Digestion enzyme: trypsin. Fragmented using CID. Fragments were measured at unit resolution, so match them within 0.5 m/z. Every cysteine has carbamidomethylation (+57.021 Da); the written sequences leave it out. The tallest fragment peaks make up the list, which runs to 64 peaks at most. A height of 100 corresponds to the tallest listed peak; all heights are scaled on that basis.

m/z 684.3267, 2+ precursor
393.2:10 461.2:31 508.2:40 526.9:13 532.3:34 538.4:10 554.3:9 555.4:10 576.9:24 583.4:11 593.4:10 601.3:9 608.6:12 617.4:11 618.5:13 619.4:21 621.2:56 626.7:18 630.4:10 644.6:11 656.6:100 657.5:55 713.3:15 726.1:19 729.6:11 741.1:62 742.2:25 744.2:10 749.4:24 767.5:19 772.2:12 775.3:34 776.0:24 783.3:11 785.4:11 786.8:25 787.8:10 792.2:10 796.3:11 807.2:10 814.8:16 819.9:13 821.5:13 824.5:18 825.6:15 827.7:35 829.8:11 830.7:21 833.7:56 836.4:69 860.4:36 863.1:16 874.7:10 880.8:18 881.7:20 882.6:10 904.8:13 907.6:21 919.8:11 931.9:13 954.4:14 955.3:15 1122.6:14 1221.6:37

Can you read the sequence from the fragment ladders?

Neutral precursor mass: 1366.639 Da, from m/z 684.3267 at charge 2+.

y series, read from the C-terminus, beginning at water plus a proton (19.018):
y? 393.2: +374.2 = residues left unassigned
y? 508.2: +115.0 = D
y? 621.2: +113.0 = L/I
y? 749.4: +128.2 = K/Q
y? 836.4: +87.0 = S
y? 907.6: +71.2 = A
From the last y ion to the whole peptide (MH+): 460.0 = residues left unassigned

b ions read from the N-terminal end; the starting point is a proton (1.007):
b? 461.2: +460.2 = residues left unassigned
b? 532.3: +71.1 = A
b? 619.4: +87.1 = S
b? 860.4: +241.0 = a gap, perhaps K/Q + L/I
b? 1122.6: +262.2 = a gap, perhaps D + F, or D + M(+15.99), or M + M, or V + Y
b? 1221.6: +99.0 = V
Gap between the last b ion and the whole peptide (MH+, less water): 128.0 = K/Q

Between the cleavages of b 1122.6 and y 393.2, by the precursor mass: 147.1 = F

Combined: [gap 460.2]AS(K/Q)LDFV(K/Q). These steps give only the mass of each gap. Any L could be I.

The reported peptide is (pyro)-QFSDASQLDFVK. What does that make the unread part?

460.2: (pyro)-QFSD, 460.159 by calculation
Total: 1366.640 Da calculated, 1366.639 Da from the precursor.

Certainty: confident, 99%
Ion assignments: 393.2 [y3], 508.2 [y4], 621.2 [y5], 749.4 [y6], 836.4 [y7], 907.6 [y8], 555.4 [y10^2+], 461.2 [b4], 532.3 [b5], 619.4 [b6], 860.4 [b8], 1122.6 [b10], 1221.6 [b11], 601.3 [b6-18]